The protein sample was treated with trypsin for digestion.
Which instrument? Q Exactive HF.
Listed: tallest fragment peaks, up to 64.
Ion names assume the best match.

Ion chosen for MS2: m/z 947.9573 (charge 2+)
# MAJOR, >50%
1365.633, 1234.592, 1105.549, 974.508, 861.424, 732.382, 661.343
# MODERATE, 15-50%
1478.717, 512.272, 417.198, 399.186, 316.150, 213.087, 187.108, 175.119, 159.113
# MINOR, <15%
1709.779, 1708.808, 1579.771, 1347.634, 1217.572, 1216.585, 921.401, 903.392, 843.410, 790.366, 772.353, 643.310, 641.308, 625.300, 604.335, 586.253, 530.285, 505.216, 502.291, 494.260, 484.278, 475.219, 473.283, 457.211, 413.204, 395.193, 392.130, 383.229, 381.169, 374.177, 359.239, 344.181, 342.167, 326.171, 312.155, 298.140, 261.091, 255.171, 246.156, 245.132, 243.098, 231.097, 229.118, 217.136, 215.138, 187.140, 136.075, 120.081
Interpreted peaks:
y1+ 175.119
y2+ 246.156
y3+ 359.239
y4+ 473.283
y6+ 661.343
y7+ 732.382
y8+ 861.424
y9+ 974.508
y10+ 1105.549
y12+ 1365.633
y13+ 1478.717
y14+ 1579.771
y15+ 1708.808
b2+ 187.108
b3+ 316.150
b4+ 417.198
b5+ 530.285
b7+ 790.366
b8+ 921.401
y8-H2O+ 843.410
y11-H2O+ 1216.585
y11-NH3+ 1217.572
b3-H2O+ 298.140
b4-H2O+ 399.186
b5-H2O+ 512.272
b6-H2O+ 643.310
b7-H2O+ 772.353
b8-H2O+ 903.392
a2+ 159.113
internal ET-H2O 213.087
internal TL 215.138
internal LM-CO 217.136
internal VE 229.118
internal ET 231.097
internal LM 245.132
internal ME 261.091
internal ETL-H2O 326.171
internal ETL 344.181
internal LME 374.177
internal MEM 392.130
internal ETLM 475.219
internal LMEM 505.216
Ranked matches: {"SVETLMEMIEAGMNIAR": 0.99}
Modified residues: none; Calculated mass: 1893.8998 Da; Matched intensity: 82%; Backbone bonds with an ion: 13 of 16; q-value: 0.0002; Precursor neutral mass: 1893.900 Da; Residues the ladder does not order: S1-V2, M6-E7, G12-M13